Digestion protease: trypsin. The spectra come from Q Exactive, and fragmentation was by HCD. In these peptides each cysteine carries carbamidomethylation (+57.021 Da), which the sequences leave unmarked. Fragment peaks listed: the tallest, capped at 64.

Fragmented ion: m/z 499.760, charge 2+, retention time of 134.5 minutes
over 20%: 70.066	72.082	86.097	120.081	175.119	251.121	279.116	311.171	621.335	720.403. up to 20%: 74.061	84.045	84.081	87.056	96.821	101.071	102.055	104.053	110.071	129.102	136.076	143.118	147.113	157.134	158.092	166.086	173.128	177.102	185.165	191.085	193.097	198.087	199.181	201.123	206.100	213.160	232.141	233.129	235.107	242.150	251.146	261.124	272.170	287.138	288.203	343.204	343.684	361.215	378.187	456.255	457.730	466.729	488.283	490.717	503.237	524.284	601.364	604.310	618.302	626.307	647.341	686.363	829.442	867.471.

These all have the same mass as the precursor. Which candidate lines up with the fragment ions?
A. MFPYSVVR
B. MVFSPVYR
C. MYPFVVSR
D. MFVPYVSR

D, i.e. MFVPYVSR.

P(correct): 0.99
Explained peaks: 175.119 [y1]; 361.215 [y3]; 524.284 [y4]; 621.335 [y5]; 311.171 [y5 2+]; 720.403 [y6]; 867.471 [y7]; 279.116 [b2]; 378.187 [b3]; 158.092 [y1-NH3]; 604.310 [y5-NH3]; 251.121 [a2]; 233.129 [PY-CO internal]; 261.124 [PY internal]; 70.066 [Imm-P]; 72.082 [Imm-V]; 104.053 [Imm-M]; 120.081 [Imm-F]; 136.076 [Imm-Y]